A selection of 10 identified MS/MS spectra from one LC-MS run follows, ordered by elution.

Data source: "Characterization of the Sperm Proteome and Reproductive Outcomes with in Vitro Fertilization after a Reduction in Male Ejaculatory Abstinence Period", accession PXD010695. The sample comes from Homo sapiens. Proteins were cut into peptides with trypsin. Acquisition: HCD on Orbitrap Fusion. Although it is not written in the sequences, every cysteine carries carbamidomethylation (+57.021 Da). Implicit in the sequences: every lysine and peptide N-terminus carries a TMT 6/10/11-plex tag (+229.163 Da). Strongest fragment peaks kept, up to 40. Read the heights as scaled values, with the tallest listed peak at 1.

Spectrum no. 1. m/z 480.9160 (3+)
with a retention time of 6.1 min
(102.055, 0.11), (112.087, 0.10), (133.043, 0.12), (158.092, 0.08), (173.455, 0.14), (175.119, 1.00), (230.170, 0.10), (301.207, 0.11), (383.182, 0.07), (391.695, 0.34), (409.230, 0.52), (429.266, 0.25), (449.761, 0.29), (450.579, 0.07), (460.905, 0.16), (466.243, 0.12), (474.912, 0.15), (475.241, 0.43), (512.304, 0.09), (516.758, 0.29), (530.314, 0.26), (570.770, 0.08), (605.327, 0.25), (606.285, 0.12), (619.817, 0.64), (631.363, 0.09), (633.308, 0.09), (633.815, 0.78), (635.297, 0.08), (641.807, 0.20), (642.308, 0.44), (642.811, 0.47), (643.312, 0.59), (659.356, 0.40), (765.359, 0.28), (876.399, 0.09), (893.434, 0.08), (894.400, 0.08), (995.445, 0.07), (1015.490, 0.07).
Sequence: AQTECGRPHR (almost certain, 99%)
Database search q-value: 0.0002
Labelled peaks: 175.119 = y1 +R; 409.230 = y3 +PH; 391.695 = y6^2 +CGR; 570.770 = y9^2 +QTE; 301.207 = b1 +A; 429.266 = b2 +Q; 530.314 = b3 +T; 659.356 = b4 +E; 516.758 = b7^2 +CGR; 633.815 = b9^2 +PH; 158.092 = y1-NH3; 605.327 = y5-NH3; 765.359 = y6-NH3; 383.182 = y6-NH3^2; 894.400 = y7-NH3; 995.445 = y8-NH3; 512.304 = b3-H2O; 1015.490 = b7-NH3; 631.363 = a4; 474.912 = parent-H2O^3; 475.241 = parent-NH3^3; 102.055 = immonium E; 112.087 = immonium R-NH3; 133.043 = immonium C(cam); 230.170 = intact tag

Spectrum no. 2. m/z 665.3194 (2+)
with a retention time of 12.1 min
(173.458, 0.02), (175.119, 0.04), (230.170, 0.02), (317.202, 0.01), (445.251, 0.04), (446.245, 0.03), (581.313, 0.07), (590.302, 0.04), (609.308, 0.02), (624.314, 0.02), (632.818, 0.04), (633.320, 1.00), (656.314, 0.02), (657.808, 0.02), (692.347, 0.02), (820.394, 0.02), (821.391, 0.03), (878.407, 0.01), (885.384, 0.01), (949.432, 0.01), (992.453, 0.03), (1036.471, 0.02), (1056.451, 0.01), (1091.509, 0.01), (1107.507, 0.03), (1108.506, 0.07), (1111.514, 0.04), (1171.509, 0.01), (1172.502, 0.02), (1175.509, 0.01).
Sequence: SEYM[Oxidation]EGNVR (highly likely, 90%)
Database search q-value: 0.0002
Labelled peaks: 175.119 = y1 +R; 445.251 = y4 +GNV; 317.202 = b1 +S; 446.245 = b2 +E; 609.308 = b3 +Y; 885.384 = b5 +M[Oxidation]E; 1056.451 = b7 +GN; 820.394 = y7-CH4SO; 949.432 = y8-CH4SO; 692.347 = b4-CH4SO; 821.391 = b5-CH4SO; 878.407 = b6-CH4SO; 992.453 = b7-CH4SO; 581.313 = a3; 633.320 = parent-CH4SO^2; 656.314 = parent-H2O^2; 230.170 = intact tag

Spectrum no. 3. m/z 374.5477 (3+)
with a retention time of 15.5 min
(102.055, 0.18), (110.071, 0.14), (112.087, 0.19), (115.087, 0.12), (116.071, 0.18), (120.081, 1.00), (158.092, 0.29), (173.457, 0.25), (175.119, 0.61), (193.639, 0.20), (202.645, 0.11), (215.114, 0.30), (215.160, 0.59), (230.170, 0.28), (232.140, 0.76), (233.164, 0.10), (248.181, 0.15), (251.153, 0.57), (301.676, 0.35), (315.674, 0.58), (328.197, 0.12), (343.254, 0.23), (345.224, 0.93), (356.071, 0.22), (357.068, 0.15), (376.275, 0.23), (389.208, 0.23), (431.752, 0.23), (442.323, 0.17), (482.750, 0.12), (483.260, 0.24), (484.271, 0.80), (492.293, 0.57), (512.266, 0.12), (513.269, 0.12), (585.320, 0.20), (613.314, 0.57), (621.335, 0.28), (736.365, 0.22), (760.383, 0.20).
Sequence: RDEFLGR (almost certain, 99%)
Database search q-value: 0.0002
Labelled peaks: 175.119 = y1 +R; 232.140 = y2 +G; 345.224 = y3 +L; 492.293 = y4 +F; 621.335 = y5 +E; 736.365 = y6 +D; 193.639 = b1^2 +R; 251.153 = b2^2 +D; 315.674 = b3^2 +E; 389.208 = b4^2 +F; 158.092 = y1-NH3; 215.114 = y2-NH3; 328.197 = y3-NH3; 484.271 = b2-NH3; 613.314 = b3-NH3; 760.383 = b4-NH3; 102.055 = immonium E; 112.087 = immonium R-NH3; 120.081 = immonium F; 230.170 = intact tag

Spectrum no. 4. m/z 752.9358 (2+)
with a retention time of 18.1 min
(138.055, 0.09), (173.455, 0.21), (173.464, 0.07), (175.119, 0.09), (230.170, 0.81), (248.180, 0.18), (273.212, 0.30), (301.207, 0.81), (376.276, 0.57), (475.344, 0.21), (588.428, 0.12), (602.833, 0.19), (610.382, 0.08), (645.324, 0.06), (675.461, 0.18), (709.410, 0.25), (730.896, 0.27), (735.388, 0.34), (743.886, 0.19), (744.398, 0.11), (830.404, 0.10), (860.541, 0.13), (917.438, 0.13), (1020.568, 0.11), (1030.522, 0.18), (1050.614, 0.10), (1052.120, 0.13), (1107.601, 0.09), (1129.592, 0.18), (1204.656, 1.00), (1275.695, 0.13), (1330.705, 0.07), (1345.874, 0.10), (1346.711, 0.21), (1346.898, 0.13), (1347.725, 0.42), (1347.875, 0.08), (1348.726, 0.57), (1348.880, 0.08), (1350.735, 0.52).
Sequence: APSCGQSLVK (almost certain, 99%)
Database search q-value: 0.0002
Labelled peaks: 376.276 = y1 +K; 475.344 = y2 +V; 588.428 = y3 +L; 675.461 = y4 +S; 860.541 = y6 +GQ; 1020.568 = y7 +C; 1107.601 = y8 +S; 1204.656 = y9 +P; 602.833 = y9^2; 301.207 = b1 +A; 645.324 = b4 +PSC; 830.404 = b6 +GQ; 917.438 = b7 +S; 1030.522 = b8 +L; 1129.592 = b9 +V; 273.212 = a1; 230.170 = intact tag

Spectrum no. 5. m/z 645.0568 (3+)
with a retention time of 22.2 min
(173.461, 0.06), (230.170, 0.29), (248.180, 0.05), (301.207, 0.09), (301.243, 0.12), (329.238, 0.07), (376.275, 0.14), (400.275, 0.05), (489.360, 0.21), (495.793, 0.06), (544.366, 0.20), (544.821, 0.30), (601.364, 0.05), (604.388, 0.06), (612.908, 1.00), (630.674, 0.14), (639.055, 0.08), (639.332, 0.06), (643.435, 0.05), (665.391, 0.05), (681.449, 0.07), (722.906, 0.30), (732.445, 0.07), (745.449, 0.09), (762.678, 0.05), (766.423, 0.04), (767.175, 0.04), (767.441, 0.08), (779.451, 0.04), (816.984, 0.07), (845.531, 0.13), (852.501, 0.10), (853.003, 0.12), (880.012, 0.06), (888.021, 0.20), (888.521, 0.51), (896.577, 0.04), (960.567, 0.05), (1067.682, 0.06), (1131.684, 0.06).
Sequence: AVRM[Oxidation]RTGAENLLK (highly likely, 90%)
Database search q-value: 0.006
Labelled peaks: 376.275 = y1 +K; 489.360 = y2 +L; 845.531 = y5 +ENL; 767.441 = y11^2; 816.984 = y12^2 +V; 301.207 = b1 +A; 400.275 = b2 +V; 960.567 = b6; 544.821 = b8^2 +GA; 722.906 = b11^2 +ENL; 779.451 = b12^2 +L; 639.055 = parent-H2O^3; 230.170 = intact tag

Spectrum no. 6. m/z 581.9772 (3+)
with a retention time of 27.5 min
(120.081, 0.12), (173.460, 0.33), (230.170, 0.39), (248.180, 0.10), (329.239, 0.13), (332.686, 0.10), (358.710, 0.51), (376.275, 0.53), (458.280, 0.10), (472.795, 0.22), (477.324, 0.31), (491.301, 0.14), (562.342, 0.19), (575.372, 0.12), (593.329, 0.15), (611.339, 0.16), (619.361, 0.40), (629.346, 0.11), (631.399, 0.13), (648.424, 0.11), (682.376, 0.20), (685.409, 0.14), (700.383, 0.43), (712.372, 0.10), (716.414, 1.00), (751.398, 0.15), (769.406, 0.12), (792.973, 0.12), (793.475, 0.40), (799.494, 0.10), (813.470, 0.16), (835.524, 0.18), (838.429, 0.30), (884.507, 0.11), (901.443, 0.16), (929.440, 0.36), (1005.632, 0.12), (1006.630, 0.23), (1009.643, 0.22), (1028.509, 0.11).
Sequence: FFSASCVPGADK (almost certain, 99%)
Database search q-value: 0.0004
Labelled peaks: 376.275 = y1 +K; 491.301 = y2 +D; 562.342 = y3 +A; 619.361 = y4 +G; 716.414 = y5 +P; 358.710 = y5^2; 611.339 = b3 +FFS; 682.376 = b4 +A; 769.406 = b5 +S; 929.440 = b6 +C; 1028.509 = b7 +V; 593.329 = b3-H2O; 751.398 = b5-H2O; 901.443 = a6; 120.081 = immonium F; 230.170 = intact tag

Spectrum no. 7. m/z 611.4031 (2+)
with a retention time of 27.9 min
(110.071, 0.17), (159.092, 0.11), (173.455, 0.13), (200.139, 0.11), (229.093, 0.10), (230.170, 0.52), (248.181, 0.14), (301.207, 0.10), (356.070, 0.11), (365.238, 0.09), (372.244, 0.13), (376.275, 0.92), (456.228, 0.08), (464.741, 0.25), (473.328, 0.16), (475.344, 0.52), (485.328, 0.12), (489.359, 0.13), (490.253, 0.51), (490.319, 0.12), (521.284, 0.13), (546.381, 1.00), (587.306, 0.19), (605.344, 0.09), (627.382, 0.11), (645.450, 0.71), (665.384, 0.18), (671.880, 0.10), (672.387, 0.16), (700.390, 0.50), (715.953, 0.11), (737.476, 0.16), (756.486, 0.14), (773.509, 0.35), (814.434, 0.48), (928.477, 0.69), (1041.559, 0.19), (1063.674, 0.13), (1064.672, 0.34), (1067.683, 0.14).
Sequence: AAITFLK (highly likely, 90%)
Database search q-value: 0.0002
Labelled peaks: 376.275 = y1 +K; 489.359 = y2 +L; 737.476 = y4 +TF; 301.207 = b1 +A; 372.244 = b2 +A; 485.328 = b3 +I; 230.170 = intact tag

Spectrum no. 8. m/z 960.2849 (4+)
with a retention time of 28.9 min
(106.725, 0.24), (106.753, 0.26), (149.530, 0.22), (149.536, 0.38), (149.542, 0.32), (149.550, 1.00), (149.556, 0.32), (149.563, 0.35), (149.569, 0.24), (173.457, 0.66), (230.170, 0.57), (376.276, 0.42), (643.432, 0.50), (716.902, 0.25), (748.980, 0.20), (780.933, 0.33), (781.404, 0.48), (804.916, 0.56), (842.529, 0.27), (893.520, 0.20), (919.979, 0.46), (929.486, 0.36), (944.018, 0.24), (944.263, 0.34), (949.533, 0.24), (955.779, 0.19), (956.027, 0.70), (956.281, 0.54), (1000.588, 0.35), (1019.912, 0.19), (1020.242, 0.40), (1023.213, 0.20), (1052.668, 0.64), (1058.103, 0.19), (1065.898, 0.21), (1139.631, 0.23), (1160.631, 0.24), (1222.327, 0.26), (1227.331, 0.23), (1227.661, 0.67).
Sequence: EHGLDKFFQYDTLCESKPLAQGPLK (almost certain, 99%)
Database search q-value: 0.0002
Labelled peaks: 376.276 = y1 +K; 643.432 = y4 +GPL; 842.529 = y6 +AQ; 1052.668 = y8 +PL; 748.980 = y10^2 +SK; 893.520 = y12^2 +CE; 1000.588 = y14^2 +TL; 1058.103 = y15^2 +D; 1139.631 = y16^2 +Y; 1019.912 = y20^3; 1160.631 = y24^3; 781.404 = b5; 716.902 = b8^2 +KFF; 780.933 = b9^2 +Q; 919.979 = b11^2 +YD; 929.486 = b17^3; 1023.213 = b20^3 +PLA; 1065.898 = b21^3 +Q; 955.779 = parent-H2O^4; 956.027 = parent-NH3^4; 230.170 = intact tag; 956.281 = parent-NH3^4 isotope; 1020.242 = y20^3 isotope

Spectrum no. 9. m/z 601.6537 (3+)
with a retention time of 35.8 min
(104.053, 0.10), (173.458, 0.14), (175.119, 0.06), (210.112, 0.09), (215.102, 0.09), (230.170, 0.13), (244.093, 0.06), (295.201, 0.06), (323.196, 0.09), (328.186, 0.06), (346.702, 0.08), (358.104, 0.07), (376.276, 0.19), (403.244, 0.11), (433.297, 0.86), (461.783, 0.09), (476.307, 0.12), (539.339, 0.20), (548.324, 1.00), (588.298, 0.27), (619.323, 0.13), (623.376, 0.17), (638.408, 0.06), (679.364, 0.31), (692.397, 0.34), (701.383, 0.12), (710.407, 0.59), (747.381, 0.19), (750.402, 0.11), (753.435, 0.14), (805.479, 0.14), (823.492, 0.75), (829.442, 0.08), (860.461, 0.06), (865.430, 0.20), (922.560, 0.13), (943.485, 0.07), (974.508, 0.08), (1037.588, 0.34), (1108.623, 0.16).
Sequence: DGWIQNLQALMER (highly likely, 90%)
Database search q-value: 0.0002
Labelled peaks: 175.119 = y1 +R; 619.323 = y5; 747.381 = y6 +Q; 860.461 = y7 +L; 974.508 = y8 +N; 588.298 = b3 +DGW; 701.383 = b4 +I; 829.442 = b5 +Q; 943.485 = b6 +N; 104.053 = immonium M; 230.170 = intact tag

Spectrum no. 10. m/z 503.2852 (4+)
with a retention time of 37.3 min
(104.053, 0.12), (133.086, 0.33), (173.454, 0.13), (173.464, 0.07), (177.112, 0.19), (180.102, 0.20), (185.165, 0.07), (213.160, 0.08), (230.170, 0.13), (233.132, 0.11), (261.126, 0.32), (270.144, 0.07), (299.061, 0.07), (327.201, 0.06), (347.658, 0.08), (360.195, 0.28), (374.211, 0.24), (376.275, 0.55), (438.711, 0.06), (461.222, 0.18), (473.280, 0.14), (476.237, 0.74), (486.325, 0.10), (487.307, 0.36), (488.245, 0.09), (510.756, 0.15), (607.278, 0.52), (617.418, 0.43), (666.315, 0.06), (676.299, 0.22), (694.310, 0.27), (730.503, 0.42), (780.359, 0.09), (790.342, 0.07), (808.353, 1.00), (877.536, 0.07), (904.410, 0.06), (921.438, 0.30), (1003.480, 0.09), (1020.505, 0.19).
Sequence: MDMSNIVLM[Oxidation]LIQK (almost certain, 99%)
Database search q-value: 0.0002
Labelled peaks: 376.275 = y1 +K; 617.418 = y3 +IQ; 730.503 = y4 +L; 877.536 = y5 +M[Oxidation]; 476.237 = b2 +MD; 607.278 = b3 +M; 694.310 = b4 +S; 808.353 = b5 +N; 921.438 = b6 +I; 1020.505 = b7 +V; 486.325 = y2-H2O; 487.307 = y2-NH3; 676.299 = b4-H2O; 790.342 = b5-H2O; 904.410 = b6-NH3; 1003.480 = b7-NH3; 666.315 = a4; 780.359 = a5; 185.165 = internal-IV-CO; 213.160 = internal-IV; 233.132 = internal-LM[Oxidation]-CO; 261.126 = internal-LM[Oxidation]; 327.201 = internal-NIV; 360.195 = internal-VLM[Oxidation]; 374.211 = internal-LM[Oxidation]L; 473.280 = internal-IVLM[Oxidation]; 104.053 = immonium M; 230.170 = intact tag